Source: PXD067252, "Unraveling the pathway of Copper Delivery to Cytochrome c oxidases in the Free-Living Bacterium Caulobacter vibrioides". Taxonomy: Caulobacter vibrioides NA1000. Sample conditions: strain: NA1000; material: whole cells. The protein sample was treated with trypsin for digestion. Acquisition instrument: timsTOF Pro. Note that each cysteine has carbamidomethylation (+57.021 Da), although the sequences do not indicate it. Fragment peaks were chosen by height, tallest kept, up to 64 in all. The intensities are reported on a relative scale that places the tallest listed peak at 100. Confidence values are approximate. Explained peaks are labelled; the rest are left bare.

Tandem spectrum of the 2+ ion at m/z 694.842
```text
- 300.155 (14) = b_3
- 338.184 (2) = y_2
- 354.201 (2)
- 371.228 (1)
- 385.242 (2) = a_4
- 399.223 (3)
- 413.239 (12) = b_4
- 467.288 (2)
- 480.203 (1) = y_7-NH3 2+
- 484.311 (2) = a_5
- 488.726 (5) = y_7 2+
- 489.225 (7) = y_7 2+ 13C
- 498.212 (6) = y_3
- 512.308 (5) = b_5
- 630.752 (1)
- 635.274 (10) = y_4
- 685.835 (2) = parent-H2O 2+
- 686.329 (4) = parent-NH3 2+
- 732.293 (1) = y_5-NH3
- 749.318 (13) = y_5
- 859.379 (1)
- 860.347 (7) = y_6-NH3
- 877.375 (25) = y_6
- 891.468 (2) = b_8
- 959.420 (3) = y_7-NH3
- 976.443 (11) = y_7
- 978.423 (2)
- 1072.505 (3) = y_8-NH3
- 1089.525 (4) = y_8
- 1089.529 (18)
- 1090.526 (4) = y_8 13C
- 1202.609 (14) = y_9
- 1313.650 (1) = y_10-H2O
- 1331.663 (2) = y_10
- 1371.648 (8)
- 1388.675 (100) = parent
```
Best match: GEILVQNHCYR
Probability: 99%
Modified residues: only the fixed ones; Chemical formula: C59H93N19O18S; Monoisotopic mass: 1387.6667 Da; Explained intensity: 87%; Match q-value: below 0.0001; Order not shown by the fragments: Y10-R11